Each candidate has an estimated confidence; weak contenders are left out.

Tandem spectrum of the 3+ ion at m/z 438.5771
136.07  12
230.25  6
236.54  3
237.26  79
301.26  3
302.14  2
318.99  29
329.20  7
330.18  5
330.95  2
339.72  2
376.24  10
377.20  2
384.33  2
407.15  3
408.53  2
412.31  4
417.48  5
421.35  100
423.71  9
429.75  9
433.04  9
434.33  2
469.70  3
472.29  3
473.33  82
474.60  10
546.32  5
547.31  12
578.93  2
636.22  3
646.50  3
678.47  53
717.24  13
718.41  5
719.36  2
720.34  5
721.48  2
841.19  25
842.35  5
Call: (tmt)-ESTMYPK(tmt)
Est. probability: 0.99
Other candidates: -
Error: -0.6 ppm | Matched intensity: 78% | Bond coverage: 4 of 6 | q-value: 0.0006 | Protein: Protein RCC2 (RCC2, Q9P258) | Location: 416-422 | Taxon: Homo sapiens | Order not shown by the fragments: E1-T3
What each peak is: 136.07 is imm(Y), 237.26 is y2++, 318.99 is y3++, 339.72 is b4++, 376.24 is y1+, 377.20 is y1+ M+1, 384.33 is y4++, 412.31 is b5-H2O++, 421.35 is b5++, 473.33 is y2+, 547.31 is b3+, 636.22 is y3+, 678.47 is b4+, 841.19 is b5+, 842.35 is b5+ M+1

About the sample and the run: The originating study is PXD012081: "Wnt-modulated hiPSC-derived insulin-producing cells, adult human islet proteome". Sample from Homo sapiens. Recorded for this sample: run type: fraction series; material: hiPSC-derived pancreatic endocrine cells and adult pancreatic islets (mixed in TMT pool); extract: basic pH reversed-phase peptide fraction. The digesting enzyme was trypsin. Setup: Orbitrap Fusion, CID. Low-resolution MS/MS; allow 0.5 m/z on fragment masses.